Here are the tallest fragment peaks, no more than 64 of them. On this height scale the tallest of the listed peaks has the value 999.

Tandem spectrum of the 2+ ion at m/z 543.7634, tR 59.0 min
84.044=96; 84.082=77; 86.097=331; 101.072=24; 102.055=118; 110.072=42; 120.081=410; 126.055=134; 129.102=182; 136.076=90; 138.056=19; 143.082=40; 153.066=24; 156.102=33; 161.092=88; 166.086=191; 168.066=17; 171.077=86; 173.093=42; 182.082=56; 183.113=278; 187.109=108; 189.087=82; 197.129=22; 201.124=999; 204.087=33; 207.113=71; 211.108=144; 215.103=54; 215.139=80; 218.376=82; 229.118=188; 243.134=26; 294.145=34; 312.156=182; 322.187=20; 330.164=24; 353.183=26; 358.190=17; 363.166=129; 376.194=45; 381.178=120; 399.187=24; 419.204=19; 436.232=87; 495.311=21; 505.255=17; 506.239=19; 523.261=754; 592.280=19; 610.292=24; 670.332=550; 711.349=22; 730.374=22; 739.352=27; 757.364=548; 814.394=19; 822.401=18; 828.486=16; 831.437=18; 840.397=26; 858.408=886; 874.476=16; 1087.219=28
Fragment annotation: 166.086 y1, 322.187 y2, 436.232 y3, 523.261 y4, 670.332 y5, 757.364 y6, 858.408 y7, 229.118 b2, 330.164 b3, 419.204 y3-NH3, 505.255 y4-H2O, 506.239 y4-NH3, 739.352 y6-H2O, 840.397 y7-H2O, 211.108 b2-H2O, 312.156 b3-H2O, 399.187 b4-H2O, 102.055 a1, 201.124 a2, 161.092 int. TS-CO, 171.077 int. TS-H2O, 189.087 int. TS, 84.044 immonium E-H2O, 120.081 immonium F
Sequences that fit: {"EVTSFSNRF": 0.99}
Calculated mass: 1085.5142 Da | Mass error: -1.8 ppm | Bond coverage: 7 of 8 | Observed mass: 1085.512 Da | Stretches of unproven order: E1-V2

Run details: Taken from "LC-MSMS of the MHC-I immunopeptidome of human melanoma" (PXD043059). The sample was taken from Homo sapiens. Conditions of this sample: extract: MHC class I immunoprecipitated peptides. Was there a digestion step? No, the peptides were measured without protease treatment. Which instrument? orbitrap.